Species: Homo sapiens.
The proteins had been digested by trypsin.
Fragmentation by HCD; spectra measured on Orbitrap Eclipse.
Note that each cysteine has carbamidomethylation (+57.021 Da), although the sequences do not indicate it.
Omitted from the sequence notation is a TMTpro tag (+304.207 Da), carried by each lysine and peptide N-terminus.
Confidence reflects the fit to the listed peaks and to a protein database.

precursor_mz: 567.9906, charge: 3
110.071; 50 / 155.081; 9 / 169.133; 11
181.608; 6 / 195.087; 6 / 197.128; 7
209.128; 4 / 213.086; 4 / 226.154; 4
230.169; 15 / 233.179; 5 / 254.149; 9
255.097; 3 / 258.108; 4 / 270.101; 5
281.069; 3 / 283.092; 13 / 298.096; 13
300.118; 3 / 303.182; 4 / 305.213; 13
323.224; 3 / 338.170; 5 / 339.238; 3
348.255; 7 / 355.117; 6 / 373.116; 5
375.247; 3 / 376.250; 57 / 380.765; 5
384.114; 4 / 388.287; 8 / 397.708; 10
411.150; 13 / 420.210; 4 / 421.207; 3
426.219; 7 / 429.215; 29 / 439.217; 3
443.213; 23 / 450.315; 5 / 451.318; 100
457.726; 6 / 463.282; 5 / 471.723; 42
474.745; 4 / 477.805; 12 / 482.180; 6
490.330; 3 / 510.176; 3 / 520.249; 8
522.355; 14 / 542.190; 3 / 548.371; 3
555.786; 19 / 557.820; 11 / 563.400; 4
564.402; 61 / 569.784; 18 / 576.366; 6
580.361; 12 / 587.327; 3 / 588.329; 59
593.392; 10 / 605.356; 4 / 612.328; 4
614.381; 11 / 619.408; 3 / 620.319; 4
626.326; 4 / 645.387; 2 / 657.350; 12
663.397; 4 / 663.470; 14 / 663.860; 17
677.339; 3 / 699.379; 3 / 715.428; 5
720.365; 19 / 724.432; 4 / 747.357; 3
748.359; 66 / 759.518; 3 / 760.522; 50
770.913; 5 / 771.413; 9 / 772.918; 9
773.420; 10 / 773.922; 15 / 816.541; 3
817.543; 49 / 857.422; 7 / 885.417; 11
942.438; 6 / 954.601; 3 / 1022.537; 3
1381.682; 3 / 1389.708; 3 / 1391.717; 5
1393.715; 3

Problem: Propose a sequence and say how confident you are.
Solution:
1) APDCHGPVLK	secure, 99%

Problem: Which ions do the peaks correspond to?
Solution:
- imm. H, 110.071
- internal-GP, 155.081
- internal-PV-CO, 169.133
- internal-HG, 195.087
- internal-PV, 197.128
- internal-PD, 213.086
- internal-GPV, 254.149
- internal-CH-CO, 270.101
- internal-CH, 298.096
- tag ion, 305.213
- a1, 348.255
- internal-CHG, 355.117
- internal-PDC, 373.116
- b1, 376.250
- y4++, 380.765
- b5++, 443.213
- y1, 451.318
- b6++, 471.723
- y6++, 477.805
- internal-PDCH, 510.176
- b7++, 520.249
- y7++, 557.820
- y2, 564.402
- b8++, 569.784
- b3, 588.329
- b9++, 626.326
- y3, 663.470
- y9++, 663.860
- a4, 720.365
- b4, 748.359
- y4, 760.522
- y5, 817.543
- a5, 857.422
- b5, 885.417
- b6, 942.438
- y6, 954.601

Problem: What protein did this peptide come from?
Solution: Leucine-rich repeat-containing protein 42 (LRRC42, Q9Y546), residues 370 to 379.